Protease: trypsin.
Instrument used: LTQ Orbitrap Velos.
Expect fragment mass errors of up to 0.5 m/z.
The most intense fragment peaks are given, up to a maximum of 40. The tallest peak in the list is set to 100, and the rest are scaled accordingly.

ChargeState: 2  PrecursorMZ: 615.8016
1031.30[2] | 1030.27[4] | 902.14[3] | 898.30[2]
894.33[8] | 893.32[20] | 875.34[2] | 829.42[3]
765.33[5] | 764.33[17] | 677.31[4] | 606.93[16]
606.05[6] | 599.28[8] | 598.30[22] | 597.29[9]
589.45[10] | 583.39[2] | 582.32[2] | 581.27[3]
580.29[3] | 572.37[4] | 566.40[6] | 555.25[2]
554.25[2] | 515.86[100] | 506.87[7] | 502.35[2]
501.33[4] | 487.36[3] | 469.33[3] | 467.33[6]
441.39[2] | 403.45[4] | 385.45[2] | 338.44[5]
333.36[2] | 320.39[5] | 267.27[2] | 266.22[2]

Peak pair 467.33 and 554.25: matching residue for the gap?
They sit 86.92 apart, and that matches serine (S) (residue mass 87.03).

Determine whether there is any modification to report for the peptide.
No modification to report.

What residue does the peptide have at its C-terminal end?
Lysine [K].

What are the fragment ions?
{"y3": 333.36, "y6": 677.31, "y7": 764.33, "y8": 893.32, "y9^2": 515.86, "b4": 467.33, "b5": 554.25, "b8": 898.30, "y8-18": 875.34, "parent-18^2": 606.93, "y7 iso1": 765.33, "y8 iso1": 894.33}

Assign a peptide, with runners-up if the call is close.
SIHESSQESVK - firm

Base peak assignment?
The peak at m/z 515.86 is the ion y9^2, which here means the last 9 residues (HESSQESVK), charge 2+.

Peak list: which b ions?
b4, b5 and b8.